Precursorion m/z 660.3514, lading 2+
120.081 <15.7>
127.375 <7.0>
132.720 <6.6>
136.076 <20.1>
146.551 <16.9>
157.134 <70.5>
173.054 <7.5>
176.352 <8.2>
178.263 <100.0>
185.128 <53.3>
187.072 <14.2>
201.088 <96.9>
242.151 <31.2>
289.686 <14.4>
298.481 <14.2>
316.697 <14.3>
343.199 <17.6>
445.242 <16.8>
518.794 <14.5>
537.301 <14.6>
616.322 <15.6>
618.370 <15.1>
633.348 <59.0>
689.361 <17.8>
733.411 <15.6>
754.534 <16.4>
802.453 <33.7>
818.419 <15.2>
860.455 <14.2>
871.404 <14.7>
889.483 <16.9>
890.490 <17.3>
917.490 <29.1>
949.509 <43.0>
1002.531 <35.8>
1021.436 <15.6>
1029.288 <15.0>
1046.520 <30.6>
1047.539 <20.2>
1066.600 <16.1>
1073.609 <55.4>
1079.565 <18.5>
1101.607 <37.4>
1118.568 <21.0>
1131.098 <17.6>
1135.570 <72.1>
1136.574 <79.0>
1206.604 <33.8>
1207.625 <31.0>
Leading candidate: LAGEFIRASGVEA
Match confidence: 99%
Monoisotopic mass: 1318.6881 Da
Error: +0.1 ppm
Share of listed intensity explained: 52%
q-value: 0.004
From protein: Endoplasmic reticulum resident protein 29 (ERP29, P30040)
Measured neutral mass: 1318.688 Da
Order not fixed by the main ion series: R7-G10, E12-A13
Annotation: 201.088 y2-H2O | 1136.574 y11 13C | 1135.570 y11 | 157.134 a2 | 1073.609 a11 | 185.128 b2 | 949.509 y9 | 1101.607 b11 | 1002.531 b10 | 1206.604 y12 | 802.453 y8 | 242.151 b3 | 1118.568 y11-NH3 | 689.361 y7 | 120.081 imm(F) | 187.072 GE internal

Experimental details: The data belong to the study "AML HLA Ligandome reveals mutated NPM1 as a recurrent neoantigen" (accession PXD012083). Biological source: Homo sapiens. The study profiles HLA class I and class II (HLA-DR) ligandomes of primary acute myeloid leukemia tumor samples and two AML cell lines to look for endogenous neoantigens from recurrent shared mutations such as NPM1. Thirteen patient PBMC samples were each measured three times with complementary acquisition methods on an Orbitrap Elite, and the cell lines were measured on a Fusion Lumos. Conditions of this sample: clinical group: acute myeloid leukemia; extract: HLA-bound peptides (immunoprecipitation). Note that the peptides were measured with no protease digestion. The spectra were recorded with HCD fragmentation.